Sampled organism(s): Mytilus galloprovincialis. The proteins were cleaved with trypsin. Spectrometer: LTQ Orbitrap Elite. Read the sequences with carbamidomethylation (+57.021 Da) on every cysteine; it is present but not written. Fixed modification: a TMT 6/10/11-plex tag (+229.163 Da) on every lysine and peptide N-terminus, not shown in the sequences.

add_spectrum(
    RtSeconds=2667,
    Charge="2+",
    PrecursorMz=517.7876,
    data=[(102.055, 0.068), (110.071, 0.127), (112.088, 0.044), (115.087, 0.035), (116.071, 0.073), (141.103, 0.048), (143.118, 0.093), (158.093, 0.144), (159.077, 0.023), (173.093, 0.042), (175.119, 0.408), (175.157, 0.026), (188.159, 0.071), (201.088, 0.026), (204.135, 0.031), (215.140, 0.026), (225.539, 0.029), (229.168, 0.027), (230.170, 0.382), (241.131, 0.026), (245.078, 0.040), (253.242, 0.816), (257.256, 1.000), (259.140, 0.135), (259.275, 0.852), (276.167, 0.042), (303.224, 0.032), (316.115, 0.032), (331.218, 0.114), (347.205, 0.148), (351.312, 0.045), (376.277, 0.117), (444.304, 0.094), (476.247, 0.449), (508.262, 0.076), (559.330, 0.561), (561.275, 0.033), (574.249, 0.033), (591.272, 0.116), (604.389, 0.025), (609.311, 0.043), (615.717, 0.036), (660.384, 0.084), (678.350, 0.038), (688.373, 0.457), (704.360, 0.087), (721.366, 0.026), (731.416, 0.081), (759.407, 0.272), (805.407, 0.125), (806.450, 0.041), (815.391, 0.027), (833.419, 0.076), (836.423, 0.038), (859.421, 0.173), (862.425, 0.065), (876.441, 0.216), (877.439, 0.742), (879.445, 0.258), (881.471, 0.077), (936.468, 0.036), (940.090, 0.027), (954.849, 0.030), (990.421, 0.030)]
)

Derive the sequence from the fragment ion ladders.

Since the precursor at m/z 517.7876 has charge 2+, its neutral mass is 1033.561 Da.

y ladder from the C-terminus, baseline water + proton = 19.018:
y1 175.119: +156.101 = R
y2 276.167: +101.048 = T
y3 347.205: +71.038 = A
y4 476.247: +129.042 = E
y5 591.272: +115.025 = D
y6 704.360: +113.088 = L/I
Subtract the last y ion from the whole peptide (MH+): 330.21 = T with the terminal +229.16

With a proton (1.007) as the starting point, the b ladder from the N-terminus reads:
b1 331.218: +330.211 = T with the terminal +229.16
b2 444.304: +113.086 = L/I
b3 559.330: +115.026 = D
b4 688.373: +129.043 = E
b5 759.407: +71.034 = A
Remaining mass between the last b ion and MH+ - H2O: 257.15 = a gap consistent with R + T

The matching sequence is TIDEATR, which has a calculated mass of 1033.561 Da. Note that the steps do not separate L from I.

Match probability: 0.99
Peaks accounted for: 102.055 -> E immonium | 112.088 -> R-NH3 immonium | 158.093 -> y1-NH3 | 175.119 -> y1 | 230.170 -> tag ion | 259.140 -> y2-NH3 | 276.167 -> y2 | 303.224 -> a1 | 316.115 -> internal DEA | 331.218 -> b1 | 347.205 -> y3 | 444.304 -> b2 | 476.247 -> y4 | 559.330 -> b3 | 574.249 -> y5-NH3 | 591.272 -> y5 | 688.373 -> b4 | 704.360 -> y6 | 731.416 -> a5 | 759.407 -> b5